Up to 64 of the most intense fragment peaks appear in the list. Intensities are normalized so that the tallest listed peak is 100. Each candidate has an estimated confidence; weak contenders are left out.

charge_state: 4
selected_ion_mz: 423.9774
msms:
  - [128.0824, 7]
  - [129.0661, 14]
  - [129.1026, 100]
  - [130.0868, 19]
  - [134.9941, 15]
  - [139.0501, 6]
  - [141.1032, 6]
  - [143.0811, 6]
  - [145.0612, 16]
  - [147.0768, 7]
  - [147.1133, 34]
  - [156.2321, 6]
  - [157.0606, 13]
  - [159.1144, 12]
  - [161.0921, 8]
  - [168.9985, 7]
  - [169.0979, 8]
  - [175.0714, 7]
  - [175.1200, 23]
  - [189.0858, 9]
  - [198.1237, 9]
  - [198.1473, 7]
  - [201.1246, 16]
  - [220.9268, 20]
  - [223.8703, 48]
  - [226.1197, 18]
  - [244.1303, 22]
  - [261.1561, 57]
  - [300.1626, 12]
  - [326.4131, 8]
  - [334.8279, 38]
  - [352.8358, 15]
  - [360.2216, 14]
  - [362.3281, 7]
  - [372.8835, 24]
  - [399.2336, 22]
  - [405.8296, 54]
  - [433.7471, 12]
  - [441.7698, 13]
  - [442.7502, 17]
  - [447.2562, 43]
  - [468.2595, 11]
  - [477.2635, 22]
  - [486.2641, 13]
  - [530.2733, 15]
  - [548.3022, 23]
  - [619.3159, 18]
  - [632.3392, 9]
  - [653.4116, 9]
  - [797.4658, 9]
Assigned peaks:
m/z 129.1026: y1-H2O
m/z 261.1561: y2
m/z 447.2562: y4
m/z 147.1133: y1
m/z 548.3022: y5
m/z 244.1303: y2-NH3
m/z 399.2336: b8²⁺
m/z 477.2635: b10-H2O²⁺
m/z 130.0868: y1-NH3
m/z 442.7502: b9²⁺
m/z 360.2216: y3
m/z 486.2641: b10²⁺
m/z 433.7471: b9-H2O²⁺
m/z 797.4658: b8
m/z 653.4116: b6
Assignment: LKRPASSGSSSSTSVNK, confident
Molecular formula: C68H121N23O27
Matched intensity: 45%
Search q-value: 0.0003
Taxon: Saccharomyces cerevisiae
Precursor neutral mass: 1691.880 Da

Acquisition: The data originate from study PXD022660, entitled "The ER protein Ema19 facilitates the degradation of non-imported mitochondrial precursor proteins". Species in the dataset: Chlamydomonas reinhardtii and Saccharomyces cerevisiae. Experimental condition: material: cell lysate; medium: full medium with 2% glucose; extract: GFP-Trap co-immunoprecipitation, on-bead tryptic digest. The protein sample was treated with trypsin for digestion. These spectra were measured on Q Exactive HF. Multiply charged fragments may be listed at their singly charged m/z, since the data were charge-deconvoluted.